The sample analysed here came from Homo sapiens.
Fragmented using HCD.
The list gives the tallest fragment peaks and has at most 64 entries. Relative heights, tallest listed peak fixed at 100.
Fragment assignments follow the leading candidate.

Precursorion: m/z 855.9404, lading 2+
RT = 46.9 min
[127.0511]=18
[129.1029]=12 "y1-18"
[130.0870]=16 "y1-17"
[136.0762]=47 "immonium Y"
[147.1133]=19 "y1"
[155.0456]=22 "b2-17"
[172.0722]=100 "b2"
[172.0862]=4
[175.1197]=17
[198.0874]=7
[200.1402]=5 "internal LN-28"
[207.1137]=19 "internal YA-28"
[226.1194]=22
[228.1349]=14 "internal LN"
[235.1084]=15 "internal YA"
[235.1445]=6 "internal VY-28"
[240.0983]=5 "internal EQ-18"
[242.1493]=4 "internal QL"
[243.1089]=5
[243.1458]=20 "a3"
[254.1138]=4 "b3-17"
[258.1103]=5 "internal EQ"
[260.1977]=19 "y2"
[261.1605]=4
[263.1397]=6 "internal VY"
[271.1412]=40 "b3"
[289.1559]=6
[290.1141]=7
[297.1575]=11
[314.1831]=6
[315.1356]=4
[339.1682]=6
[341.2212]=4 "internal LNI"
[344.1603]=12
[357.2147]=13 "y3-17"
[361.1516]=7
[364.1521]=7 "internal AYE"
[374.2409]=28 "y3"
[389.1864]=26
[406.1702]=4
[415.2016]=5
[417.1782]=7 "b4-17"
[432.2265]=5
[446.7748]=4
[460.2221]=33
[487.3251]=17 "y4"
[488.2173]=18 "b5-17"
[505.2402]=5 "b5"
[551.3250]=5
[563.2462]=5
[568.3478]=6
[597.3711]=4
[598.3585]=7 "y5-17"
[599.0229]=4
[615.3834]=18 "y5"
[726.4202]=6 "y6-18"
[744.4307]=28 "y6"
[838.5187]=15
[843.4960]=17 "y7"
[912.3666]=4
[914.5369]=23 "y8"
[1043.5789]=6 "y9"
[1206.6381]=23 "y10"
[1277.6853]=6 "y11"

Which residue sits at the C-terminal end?
K (lysine).

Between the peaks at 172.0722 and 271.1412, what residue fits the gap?
The two peaks differ by 99.0690; this matches valine (V), residue mass 99.0684.

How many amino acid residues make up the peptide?
Peptide length = 15 residues.

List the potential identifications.
GNVYAYEAVEQLNIK
Chance of being right: 99%

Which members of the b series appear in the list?
b2, b3 and b5.

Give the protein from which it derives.
RING-type E3 ubiquitin-protein ligase PPIL2 (PPIL2, Q13356), residues 123 to 137.

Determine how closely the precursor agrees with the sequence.
The error is +2.2 ppm relative to the theoretical m/z of 855.9385.

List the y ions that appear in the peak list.
y1, y2, y3, y4, y5, y6, y7, y8, y9, y10 and y11.